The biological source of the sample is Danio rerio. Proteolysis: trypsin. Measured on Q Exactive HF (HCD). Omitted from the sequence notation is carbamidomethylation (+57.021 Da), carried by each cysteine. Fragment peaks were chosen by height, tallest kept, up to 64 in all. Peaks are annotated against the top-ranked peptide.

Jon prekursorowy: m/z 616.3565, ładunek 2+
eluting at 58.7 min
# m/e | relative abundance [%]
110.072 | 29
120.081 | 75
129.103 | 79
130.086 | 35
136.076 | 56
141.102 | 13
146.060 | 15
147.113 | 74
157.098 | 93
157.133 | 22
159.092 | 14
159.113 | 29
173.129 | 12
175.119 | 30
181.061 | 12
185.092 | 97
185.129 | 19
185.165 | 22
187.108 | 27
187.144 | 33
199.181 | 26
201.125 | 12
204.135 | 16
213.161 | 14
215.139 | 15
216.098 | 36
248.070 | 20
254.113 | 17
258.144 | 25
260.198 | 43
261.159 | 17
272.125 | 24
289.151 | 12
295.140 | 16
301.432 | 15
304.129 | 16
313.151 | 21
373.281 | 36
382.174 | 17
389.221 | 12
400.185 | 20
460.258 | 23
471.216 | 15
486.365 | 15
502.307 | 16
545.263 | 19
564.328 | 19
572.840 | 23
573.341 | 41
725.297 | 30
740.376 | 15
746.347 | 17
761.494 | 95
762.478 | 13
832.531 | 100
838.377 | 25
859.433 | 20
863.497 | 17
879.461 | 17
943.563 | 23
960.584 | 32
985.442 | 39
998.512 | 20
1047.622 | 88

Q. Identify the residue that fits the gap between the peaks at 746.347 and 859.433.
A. The difference is 113.086, which corresponds to leucine or isoleucine (L/I), residue mass 113.084.

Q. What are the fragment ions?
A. imm(F) (120.081); y1-H2O (129.103); y1-NH3 (130.086); y1 (147.113); a2 (157.098); b2 (185.092); int. SQ (216.098); b3-H2O (254.113); y2 (260.198); int. FI (261.159); b3 (272.125); int. PSQ-H2O (295.140); int. PSQ (313.151); y3 (373.281); b4-H2O (382.174); int. GAFI (389.221); b4 (400.185); b5 (471.216); y4 (486.365); y11-NH3++ (564.328); y11++ (572.840); b8 (746.347); y7 (761.494); y8 (832.531); b9 (859.433); y9-NH3 (943.563); y9 (960.584); y10 (1047.622)

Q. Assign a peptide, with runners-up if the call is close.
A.
1) SPSQAGAFILIK, near certain